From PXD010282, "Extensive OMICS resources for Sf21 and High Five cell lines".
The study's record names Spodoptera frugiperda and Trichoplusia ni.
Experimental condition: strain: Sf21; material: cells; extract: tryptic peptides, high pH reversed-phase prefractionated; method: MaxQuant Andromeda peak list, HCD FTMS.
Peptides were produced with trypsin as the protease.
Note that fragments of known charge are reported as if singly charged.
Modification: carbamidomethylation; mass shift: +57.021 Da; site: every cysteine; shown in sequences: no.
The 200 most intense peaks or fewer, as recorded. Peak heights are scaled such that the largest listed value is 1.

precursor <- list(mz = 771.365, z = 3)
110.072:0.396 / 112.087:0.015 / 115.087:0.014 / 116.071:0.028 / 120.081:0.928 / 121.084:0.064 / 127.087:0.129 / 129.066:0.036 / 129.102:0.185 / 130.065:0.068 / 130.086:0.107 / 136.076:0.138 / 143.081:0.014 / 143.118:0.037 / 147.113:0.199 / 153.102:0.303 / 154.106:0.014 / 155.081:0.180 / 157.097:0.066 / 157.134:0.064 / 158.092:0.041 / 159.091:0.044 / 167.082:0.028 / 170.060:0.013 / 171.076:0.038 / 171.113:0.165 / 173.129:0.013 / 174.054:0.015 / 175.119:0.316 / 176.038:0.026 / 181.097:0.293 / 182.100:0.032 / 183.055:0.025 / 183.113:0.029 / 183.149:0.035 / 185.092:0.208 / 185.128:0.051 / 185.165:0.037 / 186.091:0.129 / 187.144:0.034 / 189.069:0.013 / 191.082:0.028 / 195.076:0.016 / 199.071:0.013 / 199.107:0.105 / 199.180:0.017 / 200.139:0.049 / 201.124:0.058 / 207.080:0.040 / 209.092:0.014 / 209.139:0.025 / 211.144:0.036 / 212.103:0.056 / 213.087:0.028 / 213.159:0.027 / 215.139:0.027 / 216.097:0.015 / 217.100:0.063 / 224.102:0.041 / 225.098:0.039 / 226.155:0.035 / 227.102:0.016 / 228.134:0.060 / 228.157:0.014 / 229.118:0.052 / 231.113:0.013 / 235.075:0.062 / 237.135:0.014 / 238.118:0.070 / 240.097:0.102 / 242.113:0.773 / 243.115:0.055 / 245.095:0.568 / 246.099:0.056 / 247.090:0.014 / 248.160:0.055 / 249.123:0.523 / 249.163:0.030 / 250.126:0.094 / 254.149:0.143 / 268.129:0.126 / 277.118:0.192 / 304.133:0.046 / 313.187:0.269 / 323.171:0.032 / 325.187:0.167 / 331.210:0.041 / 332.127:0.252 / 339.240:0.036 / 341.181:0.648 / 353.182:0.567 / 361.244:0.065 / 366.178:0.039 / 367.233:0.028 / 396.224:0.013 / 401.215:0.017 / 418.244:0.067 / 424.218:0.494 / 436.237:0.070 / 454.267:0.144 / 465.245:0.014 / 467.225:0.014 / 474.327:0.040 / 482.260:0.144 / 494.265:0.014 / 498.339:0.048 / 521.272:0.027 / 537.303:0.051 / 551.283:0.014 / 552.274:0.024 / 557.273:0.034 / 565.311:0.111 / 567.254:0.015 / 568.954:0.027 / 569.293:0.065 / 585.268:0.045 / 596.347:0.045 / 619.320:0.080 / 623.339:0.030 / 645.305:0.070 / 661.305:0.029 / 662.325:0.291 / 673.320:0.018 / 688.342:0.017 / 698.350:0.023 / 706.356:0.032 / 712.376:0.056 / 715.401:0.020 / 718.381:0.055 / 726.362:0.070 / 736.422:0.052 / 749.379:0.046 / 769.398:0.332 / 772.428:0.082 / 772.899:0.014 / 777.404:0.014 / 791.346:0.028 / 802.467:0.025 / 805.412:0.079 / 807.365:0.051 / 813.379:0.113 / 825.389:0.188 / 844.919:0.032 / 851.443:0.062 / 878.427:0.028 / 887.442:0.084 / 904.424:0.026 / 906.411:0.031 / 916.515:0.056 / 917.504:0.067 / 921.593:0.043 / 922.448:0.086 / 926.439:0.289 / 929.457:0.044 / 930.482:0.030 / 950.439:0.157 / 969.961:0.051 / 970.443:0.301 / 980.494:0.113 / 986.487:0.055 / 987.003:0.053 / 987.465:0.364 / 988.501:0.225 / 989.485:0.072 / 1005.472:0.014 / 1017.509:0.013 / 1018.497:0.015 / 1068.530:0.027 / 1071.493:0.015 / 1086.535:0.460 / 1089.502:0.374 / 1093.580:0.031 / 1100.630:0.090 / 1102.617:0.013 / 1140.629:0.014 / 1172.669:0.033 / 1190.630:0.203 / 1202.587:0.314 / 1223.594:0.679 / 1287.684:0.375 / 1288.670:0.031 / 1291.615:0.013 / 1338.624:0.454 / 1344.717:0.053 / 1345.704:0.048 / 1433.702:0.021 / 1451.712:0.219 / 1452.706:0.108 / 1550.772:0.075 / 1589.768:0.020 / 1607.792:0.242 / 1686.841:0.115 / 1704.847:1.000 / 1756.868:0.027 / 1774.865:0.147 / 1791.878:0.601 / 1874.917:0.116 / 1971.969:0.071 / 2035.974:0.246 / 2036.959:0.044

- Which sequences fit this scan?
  {"FEPM[+15.9949]SPGVIDHVW[+31.9898]GFFSGVR": "good, 85%"}

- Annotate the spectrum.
  y1	175.119
y3	331.210
y4	418.244
y5	565.311
y6	712.376
y7	769.398
y8	987.465
y9	1086.535
y10	1223.594
y11	1338.624
y12	1451.712
y12 2+	726.362
y13	1550.772
y14	1607.792
y15	1704.847
y16	1791.878
y17 2+	969.961
y18	2035.974
y18 2+	1018.497
b2	277.118
y1-NH3	158.092
y4-NH3	401.215
y8-NH3	970.443
y9-H2O	1068.530
y11-NH3 2+	661.305
y12-H2O	1433.702
y15-H2O	1686.841
y16-NH3	1774.865
y16-H2O 2+	887.442
y17-CH4SO	1874.917
y18-CH4SO	1971.969
y18-CH4SO 2+	986.487
a2	249.123
PG-CO internal	127.087
GV-CO internal	129.102
PG internal	155.081
GV internal	157.097
SP-H2O internal	167.082
SP internal	185.092
VI-CO internal	185.165
EP-CO internal	199.107
ID-CO internal	201.124
M[+15.9949]S-CO internal	207.080
EP-H2O internal	209.092
HV-CO internal	209.139
VI internal	213.159
PM[+15.9949]-CO internal	217.100
SPG-H2O internal	224.102
EP internal	227.102
ID internal	229.118
M[+15.9949]S internal	235.075
HV internal	237.135
SPG internal	242.113
PM[+15.9949] internal	245.095
PGV internal	254.149
PM[+15.9949]S internal	332.127
SPGV internal	341.181
IDH internal	366.178
PGVI internal	367.233
VIDH internal	465.245
PGVID internal	482.260
PM[+15.9949]SPGV internal	585.268
PGVIDH internal	619.320
Imm-H	110.072
Imm-R-NH3	112.087
Imm-F	120.081
Imm-W	159.091
Imm-F 13C	121.084
SPG internal 13C	243.115
PM[+15.9949] internal 13C	246.099
a2 13C	250.126
y12 13C	1452.706

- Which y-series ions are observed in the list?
  y1, y3, y4, y5, y6, y7, y8, y9, y10, y11, y12, y13, y14, y15, y16, y17 and y18.

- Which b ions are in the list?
  b2.